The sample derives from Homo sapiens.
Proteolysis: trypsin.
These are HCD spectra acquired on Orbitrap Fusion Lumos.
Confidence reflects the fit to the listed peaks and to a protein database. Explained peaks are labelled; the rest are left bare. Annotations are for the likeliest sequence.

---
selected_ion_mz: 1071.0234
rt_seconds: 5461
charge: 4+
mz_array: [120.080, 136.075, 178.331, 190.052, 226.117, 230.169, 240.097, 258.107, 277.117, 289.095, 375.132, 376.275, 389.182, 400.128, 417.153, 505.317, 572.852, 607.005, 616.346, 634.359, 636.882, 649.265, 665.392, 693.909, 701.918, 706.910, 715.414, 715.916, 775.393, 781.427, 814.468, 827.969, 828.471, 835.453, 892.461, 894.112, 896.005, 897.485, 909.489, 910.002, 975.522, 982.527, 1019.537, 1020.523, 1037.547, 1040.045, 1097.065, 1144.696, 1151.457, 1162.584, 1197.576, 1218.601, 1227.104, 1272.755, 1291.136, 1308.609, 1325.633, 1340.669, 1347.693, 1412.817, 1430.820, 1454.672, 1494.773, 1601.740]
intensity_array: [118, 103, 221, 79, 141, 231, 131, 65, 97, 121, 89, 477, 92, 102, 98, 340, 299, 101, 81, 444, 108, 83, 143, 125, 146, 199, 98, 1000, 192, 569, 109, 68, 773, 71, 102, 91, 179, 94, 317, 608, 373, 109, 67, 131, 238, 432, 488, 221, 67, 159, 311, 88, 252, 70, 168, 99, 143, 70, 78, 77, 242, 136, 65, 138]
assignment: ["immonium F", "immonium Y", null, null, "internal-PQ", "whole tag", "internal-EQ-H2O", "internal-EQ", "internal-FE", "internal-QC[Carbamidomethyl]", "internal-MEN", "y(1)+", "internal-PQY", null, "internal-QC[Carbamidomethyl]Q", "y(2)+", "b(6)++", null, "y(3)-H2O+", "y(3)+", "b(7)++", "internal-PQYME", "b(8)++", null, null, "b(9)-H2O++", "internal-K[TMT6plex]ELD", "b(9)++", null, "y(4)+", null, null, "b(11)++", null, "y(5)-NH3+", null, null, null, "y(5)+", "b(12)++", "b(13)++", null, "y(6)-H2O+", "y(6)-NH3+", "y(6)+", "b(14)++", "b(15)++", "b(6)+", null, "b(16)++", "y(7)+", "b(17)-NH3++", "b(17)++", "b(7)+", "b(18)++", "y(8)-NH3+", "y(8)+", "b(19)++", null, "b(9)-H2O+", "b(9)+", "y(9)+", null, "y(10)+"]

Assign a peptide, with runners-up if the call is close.
[TMT6plex]-SLK[TMT6plex]ELDQGTPQYMENMEQVFEQC[Carbamidomethyl]QQFEEK[TMT6plex] (prob. 99%)

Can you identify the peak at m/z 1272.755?
Ion: b(7)+. m/z: 1272.755. Corresponds to the first 7 residues (SLKELDQ), charge 1+.

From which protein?
Protein kinase C and casein kinase substrate in neurons protein 2 (PACSIN2, Q9UNF0), residues 211 to 239.

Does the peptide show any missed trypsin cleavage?
The peptide has 1, after K3.

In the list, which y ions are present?
y1, y2, y3, y4, y5, y6, y7, y8, y9 and y10.